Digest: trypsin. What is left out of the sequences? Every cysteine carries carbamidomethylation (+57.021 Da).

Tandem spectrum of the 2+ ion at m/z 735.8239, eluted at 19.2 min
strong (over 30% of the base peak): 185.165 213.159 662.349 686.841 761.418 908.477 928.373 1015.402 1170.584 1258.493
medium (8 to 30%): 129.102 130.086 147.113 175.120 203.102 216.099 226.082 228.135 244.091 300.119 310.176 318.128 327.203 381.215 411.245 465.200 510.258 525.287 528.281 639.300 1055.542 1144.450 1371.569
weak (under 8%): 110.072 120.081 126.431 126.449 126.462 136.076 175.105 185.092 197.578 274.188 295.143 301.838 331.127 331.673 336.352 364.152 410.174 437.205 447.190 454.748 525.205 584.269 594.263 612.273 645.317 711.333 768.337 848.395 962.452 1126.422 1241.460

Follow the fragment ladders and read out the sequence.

With m/z 735.8239 and charge 2+, the precursor has a neutral mass of 1469.633 Da.

y ladder, read from the C-terminal end, beginning with water plus a proton (19.018):
y1 147.113: +128.095 = K
y2 310.176: +163.063 = Y
y3 381.215: +71.039 = A
y4 510.258: +129.043 = E
y5 639.300: +129.042 = E
y6 768.337: +129.037 = E
y7 928.373: +160.036 = C(+57.02)
y8 1015.402: +87.029 = S
y9 1144.450: +129.048 = E
y10 1258.493: +114.043 = N
y11 1371.569: +113.076 = L/I
MH+ - last y ion: 99.07 = V

We read the b series from the N-terminus, starting from a proton (1.007):
b2 213.159: +212.152 = a gap, perhaps L/I + V
b3 327.203: +114.044 = N

The peptide assignment is VLNESCEEEAYK, for which the calculated mass is 1469.634 Da. The steps do not tell L from I, so the letters chosen there are not shown by the ladders.

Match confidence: 99%
Fragment ions: y(1)-H2O (129.10); y(1)-NH3 (130.09); immonium Y (136.08); y(1) (147.11); a(2) (185.17); b(2) (213.16); int NE-CO (216.10); int NE-H2O (226.08); int LN (228.14); int NE (244.09); y(2) (310.18); b(3) (327.20); int NES (331.13); int EAY (364.15); y(3) (381.22); y(4) (510.26); y(5) (639.30); y(6) (768.34); y(7) (928.37); y(8) (1015.40); y(9)-H2O (1126.42); y(9) (1144.45); y(10)-NH3 (1241.46); y(10) (1258.49); y(11) (1371.57)